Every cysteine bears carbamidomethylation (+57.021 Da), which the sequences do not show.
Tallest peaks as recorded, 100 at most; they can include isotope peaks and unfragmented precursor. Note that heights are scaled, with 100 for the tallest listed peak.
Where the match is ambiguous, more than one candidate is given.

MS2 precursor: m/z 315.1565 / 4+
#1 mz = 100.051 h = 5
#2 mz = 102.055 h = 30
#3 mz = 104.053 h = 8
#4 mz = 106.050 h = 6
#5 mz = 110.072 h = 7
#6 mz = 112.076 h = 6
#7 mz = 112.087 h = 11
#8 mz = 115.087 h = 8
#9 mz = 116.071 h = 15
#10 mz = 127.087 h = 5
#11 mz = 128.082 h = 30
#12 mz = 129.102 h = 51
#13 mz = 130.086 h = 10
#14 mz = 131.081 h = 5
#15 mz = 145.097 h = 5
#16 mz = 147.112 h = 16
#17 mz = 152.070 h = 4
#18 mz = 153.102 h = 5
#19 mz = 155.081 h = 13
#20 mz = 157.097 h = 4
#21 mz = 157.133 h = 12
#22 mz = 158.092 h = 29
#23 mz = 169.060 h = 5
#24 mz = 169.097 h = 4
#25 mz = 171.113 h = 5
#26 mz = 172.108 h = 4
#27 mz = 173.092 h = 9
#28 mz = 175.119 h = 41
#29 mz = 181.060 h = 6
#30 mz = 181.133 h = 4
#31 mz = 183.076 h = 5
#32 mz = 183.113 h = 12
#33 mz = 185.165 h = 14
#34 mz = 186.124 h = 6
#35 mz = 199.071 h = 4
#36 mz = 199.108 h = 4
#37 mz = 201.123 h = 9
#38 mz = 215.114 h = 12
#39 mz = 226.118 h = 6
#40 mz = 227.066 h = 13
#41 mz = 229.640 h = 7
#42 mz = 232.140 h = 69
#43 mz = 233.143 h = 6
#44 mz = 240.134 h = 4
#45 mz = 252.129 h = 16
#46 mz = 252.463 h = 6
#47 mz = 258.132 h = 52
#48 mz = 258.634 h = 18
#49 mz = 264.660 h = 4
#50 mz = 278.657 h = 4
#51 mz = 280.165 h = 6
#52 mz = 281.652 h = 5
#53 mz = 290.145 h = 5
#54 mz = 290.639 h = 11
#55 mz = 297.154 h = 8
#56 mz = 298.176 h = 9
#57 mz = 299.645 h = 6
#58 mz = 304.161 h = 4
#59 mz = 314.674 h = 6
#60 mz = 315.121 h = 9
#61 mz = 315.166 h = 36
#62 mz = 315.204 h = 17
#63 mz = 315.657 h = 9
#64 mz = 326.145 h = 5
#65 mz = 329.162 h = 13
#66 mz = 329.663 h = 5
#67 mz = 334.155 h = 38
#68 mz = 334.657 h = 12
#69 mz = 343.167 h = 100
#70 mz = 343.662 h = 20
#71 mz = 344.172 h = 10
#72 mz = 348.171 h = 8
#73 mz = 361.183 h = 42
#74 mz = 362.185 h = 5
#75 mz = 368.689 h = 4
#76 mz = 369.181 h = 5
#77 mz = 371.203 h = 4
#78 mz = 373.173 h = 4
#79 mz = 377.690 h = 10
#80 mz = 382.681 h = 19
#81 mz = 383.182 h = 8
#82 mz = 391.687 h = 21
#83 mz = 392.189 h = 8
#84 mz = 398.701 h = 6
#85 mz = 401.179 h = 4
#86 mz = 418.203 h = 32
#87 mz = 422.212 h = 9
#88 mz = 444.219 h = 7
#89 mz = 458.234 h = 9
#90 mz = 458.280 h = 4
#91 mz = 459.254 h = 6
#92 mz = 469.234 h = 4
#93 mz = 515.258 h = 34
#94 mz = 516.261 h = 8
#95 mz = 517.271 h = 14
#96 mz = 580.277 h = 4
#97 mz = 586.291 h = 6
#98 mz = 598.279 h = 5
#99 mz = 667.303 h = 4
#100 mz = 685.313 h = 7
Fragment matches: 102.055 a1, 112.087 Imm-R-NH3, 158.092 y1-NH3, 175.119 y1, 215.114 y2-NH3, 227.066 b2-H2O, 232.140 y2, 233.143 y2 M+1, 299.645 b5-H2O 2+, 361.183 y3, 362.185 y3 M+1, 373.173 b3, 391.687 b7-H2O 2+, 392.189 b7-H2O 2+ M+1, 458.234 y4, 459.254 internal KKDS, 598.279 b5-H2O, 685.313 b6-H2O
Peptide: EDKKDSPPEGR (prob. 99%)
Chemical formula: C51H84N16O21; Precursor mass error: -2.2 ppm; Explained intensity: 26%; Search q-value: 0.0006; Order not fixed by the main ion series: E1-K3, K4-P7

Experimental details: Sample origin: Marchantia polymorpha. Enzyme used for proteolysis: trypsin. Instrument: Q Exactive Plus (fragmentation by HCD).